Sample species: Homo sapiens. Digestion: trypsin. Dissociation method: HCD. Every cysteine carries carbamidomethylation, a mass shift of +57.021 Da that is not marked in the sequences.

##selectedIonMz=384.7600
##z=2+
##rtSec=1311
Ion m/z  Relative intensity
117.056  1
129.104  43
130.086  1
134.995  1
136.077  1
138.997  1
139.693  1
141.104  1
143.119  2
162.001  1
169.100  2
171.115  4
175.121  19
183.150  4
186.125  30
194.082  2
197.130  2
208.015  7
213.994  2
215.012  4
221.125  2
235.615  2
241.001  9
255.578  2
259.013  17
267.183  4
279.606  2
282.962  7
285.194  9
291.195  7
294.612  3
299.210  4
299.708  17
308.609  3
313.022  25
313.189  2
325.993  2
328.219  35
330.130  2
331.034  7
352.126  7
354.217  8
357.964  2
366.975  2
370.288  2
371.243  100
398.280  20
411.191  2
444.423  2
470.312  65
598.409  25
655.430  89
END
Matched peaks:
143.119,a2
171.115,b2
175.121,y1
186.125,internal-GK
197.130,internal-VP
285.194,internal-GKV
291.195,y5-NH3^2
299.210,b3
299.708,y5^2
328.219,y6^2
354.217,y3-NH3
370.288,a4
371.243,y3
398.280,b4
470.312,y4
598.409,y5
655.430,y6
Plausible peptides:
* IGKVPVR	very high, 98%
Modified residues: none; Mass error: +4.8 ppm; Cleavages seen: 5 of 6; From protein: Retroviral-like aspartic protease 1 (ASPRV1, Q53RT3); Residues: 202-208; Precursor neutral mass: 767.505 Da; Order taken from the database: P5-V6